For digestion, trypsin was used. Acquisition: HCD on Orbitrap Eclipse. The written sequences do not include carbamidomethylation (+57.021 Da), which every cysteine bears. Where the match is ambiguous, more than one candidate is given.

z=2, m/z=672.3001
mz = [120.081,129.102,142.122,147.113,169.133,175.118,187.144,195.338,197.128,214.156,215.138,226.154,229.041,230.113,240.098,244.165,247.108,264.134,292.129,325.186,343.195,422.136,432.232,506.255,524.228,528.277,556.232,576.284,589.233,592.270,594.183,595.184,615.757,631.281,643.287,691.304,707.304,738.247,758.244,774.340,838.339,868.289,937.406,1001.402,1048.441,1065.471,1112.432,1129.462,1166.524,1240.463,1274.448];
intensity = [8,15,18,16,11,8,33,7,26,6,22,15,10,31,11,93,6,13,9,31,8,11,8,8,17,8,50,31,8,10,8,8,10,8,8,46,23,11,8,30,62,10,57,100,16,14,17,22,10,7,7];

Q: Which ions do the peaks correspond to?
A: 129.102 is y(1)-H2O; 147.113 is y(1); 187.144 is a(2); 197.128 is b(2)-H2O; 215.138 is b(2); 226.154 is y(2)-H2O; 230.113 is int. TQ; 244.165 is y(2); 264.134 is int. QY-CO; 292.129 is int. QY; 325.186 is b(3)-H2O; 343.195 is b(3); 506.255 is b(4); 556.232 is y(10)-H2O^2; 576.284 is y(6); 615.757 is y(11)^2; 691.304 is y(7); 774.340 is y(8)-CH4SO; 838.339 is y(8); 937.406 is y(9)-CH4SO; 1001.402 is y(9); 1112.432 is y(10)-NH3; 1129.462 is y(10)

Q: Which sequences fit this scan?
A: LTQYM(+15.99)DGSGMPK
Probability correct: 85%
Not ruled out: LTQYMDGSGM(+15.99)PK [10%]
These differ only in where the modification sits.

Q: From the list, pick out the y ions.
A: y1, y2, y6, y7, y8, y9, y10 and y11.

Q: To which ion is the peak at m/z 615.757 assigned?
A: The ion at m/z 615.757 is y(11)^2, corresponding to the last 11 residues (TQYMDGSGMPK), charge 2+.